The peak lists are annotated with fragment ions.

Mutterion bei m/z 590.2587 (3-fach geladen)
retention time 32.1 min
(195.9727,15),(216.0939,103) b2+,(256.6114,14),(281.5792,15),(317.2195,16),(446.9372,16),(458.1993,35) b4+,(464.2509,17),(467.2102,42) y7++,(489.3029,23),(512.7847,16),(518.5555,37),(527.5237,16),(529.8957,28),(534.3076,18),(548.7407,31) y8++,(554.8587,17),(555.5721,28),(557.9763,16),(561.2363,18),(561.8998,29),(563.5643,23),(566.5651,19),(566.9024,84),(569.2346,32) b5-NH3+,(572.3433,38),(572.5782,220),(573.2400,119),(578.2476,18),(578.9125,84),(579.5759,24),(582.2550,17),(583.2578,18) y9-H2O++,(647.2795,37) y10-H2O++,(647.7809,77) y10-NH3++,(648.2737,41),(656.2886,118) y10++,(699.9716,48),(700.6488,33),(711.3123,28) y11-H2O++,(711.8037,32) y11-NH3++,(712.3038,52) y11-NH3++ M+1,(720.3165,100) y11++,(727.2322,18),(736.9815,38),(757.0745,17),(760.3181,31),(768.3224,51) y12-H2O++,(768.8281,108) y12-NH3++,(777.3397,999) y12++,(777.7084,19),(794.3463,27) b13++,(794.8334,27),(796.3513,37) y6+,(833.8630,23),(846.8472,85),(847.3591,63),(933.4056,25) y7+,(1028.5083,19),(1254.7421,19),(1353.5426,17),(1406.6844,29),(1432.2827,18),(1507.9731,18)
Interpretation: SQNQQSYHSQRENY - firm, 99%
Modifications: none
Calculated mass: 1767.7561 Da
Precursor mass error: -1.0 ppm
Explained intensity: 56%
Cleavages seen: 7 of 13
Species: Homo sapiens
Order taken from the database: S1-Q2, Q5-S6, S9-N13

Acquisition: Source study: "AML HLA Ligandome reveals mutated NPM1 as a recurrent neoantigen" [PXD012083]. The sample derives from Homo sapiens. No protease was added before measurement. MS2 fragmentation method: CID.